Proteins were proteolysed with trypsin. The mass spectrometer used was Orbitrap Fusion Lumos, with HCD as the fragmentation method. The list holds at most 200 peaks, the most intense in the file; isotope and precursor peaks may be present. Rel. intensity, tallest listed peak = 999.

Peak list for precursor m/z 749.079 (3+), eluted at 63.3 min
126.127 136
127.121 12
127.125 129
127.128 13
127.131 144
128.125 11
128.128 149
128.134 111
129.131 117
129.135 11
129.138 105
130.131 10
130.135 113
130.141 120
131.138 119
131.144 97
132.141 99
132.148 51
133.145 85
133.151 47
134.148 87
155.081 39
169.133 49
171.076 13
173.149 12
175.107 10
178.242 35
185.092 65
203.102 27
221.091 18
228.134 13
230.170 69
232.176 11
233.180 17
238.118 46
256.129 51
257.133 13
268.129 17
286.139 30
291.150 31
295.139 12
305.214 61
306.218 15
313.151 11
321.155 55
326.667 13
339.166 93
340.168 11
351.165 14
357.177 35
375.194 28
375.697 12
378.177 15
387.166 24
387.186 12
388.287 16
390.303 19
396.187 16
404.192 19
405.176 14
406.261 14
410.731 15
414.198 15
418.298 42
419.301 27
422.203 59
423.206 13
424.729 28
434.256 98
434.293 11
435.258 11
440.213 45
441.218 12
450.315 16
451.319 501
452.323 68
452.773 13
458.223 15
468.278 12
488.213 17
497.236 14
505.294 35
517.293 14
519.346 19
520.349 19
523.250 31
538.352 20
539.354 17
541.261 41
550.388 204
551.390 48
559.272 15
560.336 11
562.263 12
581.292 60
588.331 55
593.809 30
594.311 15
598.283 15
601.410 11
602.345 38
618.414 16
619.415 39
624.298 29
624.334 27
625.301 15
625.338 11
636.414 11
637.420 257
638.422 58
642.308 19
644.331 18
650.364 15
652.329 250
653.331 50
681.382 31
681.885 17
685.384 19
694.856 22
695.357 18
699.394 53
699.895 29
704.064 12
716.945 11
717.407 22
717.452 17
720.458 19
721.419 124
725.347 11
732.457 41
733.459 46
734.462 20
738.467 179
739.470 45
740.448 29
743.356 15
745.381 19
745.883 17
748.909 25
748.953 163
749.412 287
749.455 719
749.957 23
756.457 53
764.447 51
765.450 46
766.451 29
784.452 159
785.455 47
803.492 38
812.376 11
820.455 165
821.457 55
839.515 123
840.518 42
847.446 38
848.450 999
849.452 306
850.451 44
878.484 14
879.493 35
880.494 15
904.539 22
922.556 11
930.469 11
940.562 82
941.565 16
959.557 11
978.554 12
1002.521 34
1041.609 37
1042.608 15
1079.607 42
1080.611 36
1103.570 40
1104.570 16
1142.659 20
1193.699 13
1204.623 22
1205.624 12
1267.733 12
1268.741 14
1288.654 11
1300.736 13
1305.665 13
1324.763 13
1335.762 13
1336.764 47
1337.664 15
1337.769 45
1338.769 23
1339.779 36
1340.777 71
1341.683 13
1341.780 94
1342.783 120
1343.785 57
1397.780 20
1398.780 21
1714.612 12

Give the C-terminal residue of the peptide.
K = lysine.

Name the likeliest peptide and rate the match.
(+304.21)-EM(+15.99)APVPGTTTTTTSVK(+304.21)
Estimated confidence: secure, 99%

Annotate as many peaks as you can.
b5 (848.450); y1 (451.319); b5 isotope (849.452); y3 (637.420); b3 (652.329); y2 (550.388); y4 (738.467); a5 (820.455); b5-CH4SO (784.452); reporter (128.128); reporter (127.131); reporter (126.127); reporter (127.125); y5 (839.515); reporter (130.141); reporter (131.138); reporter (129.131); reporter (130.135); reporter (128.134); reporter (129.138); reporter (132.141); b1 (434.256); reporter (131.144); reporter (134.148); reporter (133.145); y6 (940.562); y1 isotope (452.323); TT-H2O internal (185.092); whole tag (305.214); b2 (581.292); y3 isotope (638.422); a5 isotope (821.457); b3-CH4SO (588.331); y11++ (699.394); reporter (132.148); PGT internal (256.129); b3 isotope (653.331); y2 isotope (551.390); reporter (133.151); b5-CH4SO isotope (785.455); PGT-H2O internal (238.118); y4 isotope (739.470); b5 2nd isotope (850.451); y5 isotope (840.518); b8 (1103.570); PG internal (155.081); y3-H2O (619.415); y7 (1041.609); PGTT internal (357.177); b7 (1002.521); y11++ isotope (699.895); TT internal (203.102); a3 (624.334); b9 (1204.623); y11 isotope (1398.780); y8 (1142.659); y11 (1397.780); b4-CH4SO (685.384); y4-H2O (720.458); y6 isotope (941.565); b8 isotope (1104.570); PGTTT internal (458.223); PGTTTT internal (559.272); y7 isotope (1042.608); whole tag isotope (306.218); a1 (406.261); b2-CH4SO (517.293); reporter (127.128); PGT internal isotope (257.133); b10 (1305.665); y10 (1300.736); b9 isotope (1205.624); reporter (127.121); reporter (128.125); reporter (129.135); y1-NH3 (434.293); a3 isotope (625.338); b1 isotope (435.258); y6-H2O (922.556); reporter (130.131); TT-CO internal (175.107)